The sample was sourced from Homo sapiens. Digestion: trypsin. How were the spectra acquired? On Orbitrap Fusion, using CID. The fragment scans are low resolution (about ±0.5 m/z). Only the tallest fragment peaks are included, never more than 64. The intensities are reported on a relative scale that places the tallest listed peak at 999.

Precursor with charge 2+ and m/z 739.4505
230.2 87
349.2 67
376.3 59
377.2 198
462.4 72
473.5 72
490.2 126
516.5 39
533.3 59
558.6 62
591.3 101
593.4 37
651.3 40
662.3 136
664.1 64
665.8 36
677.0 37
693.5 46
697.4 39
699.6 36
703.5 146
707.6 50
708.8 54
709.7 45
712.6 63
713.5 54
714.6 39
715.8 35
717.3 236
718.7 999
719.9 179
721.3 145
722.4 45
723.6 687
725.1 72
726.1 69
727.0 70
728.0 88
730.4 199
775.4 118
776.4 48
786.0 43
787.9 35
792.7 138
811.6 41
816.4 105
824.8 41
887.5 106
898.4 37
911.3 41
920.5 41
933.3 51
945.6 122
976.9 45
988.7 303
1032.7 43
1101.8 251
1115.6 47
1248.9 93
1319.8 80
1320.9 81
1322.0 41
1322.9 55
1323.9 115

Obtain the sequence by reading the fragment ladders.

The 2+ precursor at m/z 739.4505 corresponds to a neutral mass of 1476.886 Da.

The y ladder begins at 19.018 (water plus a proton) and is read from the C-terminus:
y? 533.3: +514.3 = residues not identified by this step
y? 703.5: +170.2 = a gap that fits A + V, or G + L/I (order open)
y? 816.4: +112.9 = L/I
y? 887.5: +71.1 = A
y? 988.7: +101.2 = T
y? 1101.8: +113.1 = L/I
From the end of the y ladder to the whole peptide (MH+): 376.1 = F with the terminal +229.16

The b series is read from the N-terminus and starts from a proton (1.007):
b1 377.2: +376.2 = F with the terminal +229.16
b2 490.2: +113.0 = L/I
b3 591.3: +101.1 = T
b4 662.3: +71.0 = A
b5 775.4: +113.1 = L/I
b? 945.6: +170.2 = a gap that fits A + V, or G + L/I (order open)
b? 1032.7: +87.1 = S
Spacing between the final b ion and MH+ minus water: 427.2 = residues not identified by this step

Sequence with mass gaps: (tmt)-FLTAL<gap 170.2>S<gap 427.2>. Read L as L or I.

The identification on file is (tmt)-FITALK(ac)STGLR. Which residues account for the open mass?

170.2: K(ac), 170.106 by calculation
427.2: TGLR, 427.254 by calculation
Calculated mass 1476.887 Da; observed 1476.886 Da.

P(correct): 99%
Fragment ions: 533.3 y5, 703.5 y6, 816.4 y7, 887.5 y8, 988.7 y9, 1101.8 y10, 377.2 b1, 490.2 b2, 591.3 b3, 662.3 b4, 775.4 b5, 945.6 b6, 1032.7 b7, 1115.6 b8-H2O, 349.2 a1, 462.4 a2, 730.4 precursor-H2O^2+, 776.4 b5 13C